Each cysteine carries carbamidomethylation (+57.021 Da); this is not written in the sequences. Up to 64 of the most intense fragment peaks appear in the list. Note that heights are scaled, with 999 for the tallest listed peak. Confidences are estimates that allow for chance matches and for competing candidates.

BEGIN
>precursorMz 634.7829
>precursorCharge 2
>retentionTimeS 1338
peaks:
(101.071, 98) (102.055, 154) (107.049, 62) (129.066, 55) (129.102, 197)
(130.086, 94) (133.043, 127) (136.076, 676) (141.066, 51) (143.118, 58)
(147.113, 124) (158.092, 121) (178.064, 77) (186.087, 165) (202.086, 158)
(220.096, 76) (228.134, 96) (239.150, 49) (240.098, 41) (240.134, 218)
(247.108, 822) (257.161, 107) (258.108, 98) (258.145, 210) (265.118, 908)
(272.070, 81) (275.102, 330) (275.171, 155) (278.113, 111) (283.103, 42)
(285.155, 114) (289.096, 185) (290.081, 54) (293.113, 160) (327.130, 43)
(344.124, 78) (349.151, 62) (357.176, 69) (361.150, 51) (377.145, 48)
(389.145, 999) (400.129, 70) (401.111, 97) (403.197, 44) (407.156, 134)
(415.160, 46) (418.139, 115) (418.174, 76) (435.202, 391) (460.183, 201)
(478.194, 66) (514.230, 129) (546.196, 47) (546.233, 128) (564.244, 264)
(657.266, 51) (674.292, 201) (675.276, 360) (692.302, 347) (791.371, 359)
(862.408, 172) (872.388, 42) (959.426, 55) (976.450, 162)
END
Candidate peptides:
1. EYNAVQECQK, probability 99%
Mods: only the fixed ones
Monoisotopic mass: 1267.5503 Da
Bonds covered: 8 of 9
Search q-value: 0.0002
Neutral mass: 1267.551 Da
Assignments:
101.07	Imm-Q
102.06	a1
129.10	y1-H2O
130.09	y1-NH3
133.04	Imm-C(cam)
136.08	Imm-Y
147.11	y1
158.09	internal-NA-CO
186.09	internal-NA
228.13	internal-VQ
240.10	internal-QE-H2O
257.16	y2-H2O
258.11	internal-QE
258.15	y2-NH3
265.12	a2
272.07	internal-EC-H2O
275.10	b2-H2O
275.17	y2
278.11	internal-YN
285.16	internal-NAV
289.10	internal-CQ
290.08	internal-EC
293.11	b2
349.15	internal-YNA
357.18	internal-VQE
389.15	b3-H2O
400.13	internal-QEC-H2O
407.16	b3
418.14	internal-QEC
418.17	y3-NH3
435.20	y3
460.18	b4-H2O
478.19	b4
546.20	internal-QECQ
546.23	y4-H2O
564.24	y4
674.29	y5-H2O
675.28	y5-NH3
692.30	y5
791.37	y6
862.41	y7
959.43	y8-NH3
976.45	y8

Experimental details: The biological source of the sample is Synechococcus elongatus PCC 7942 = FACHB-805. Experimental condition: strain: PCC 7942; material: isolated thylakoid membranes; genotype: wild type; medium: BG11; treatment: growth light (40 µmol photons m-2 s-1); time: 14 days. Enzyme: trypsin. Spectra from Q Exactive.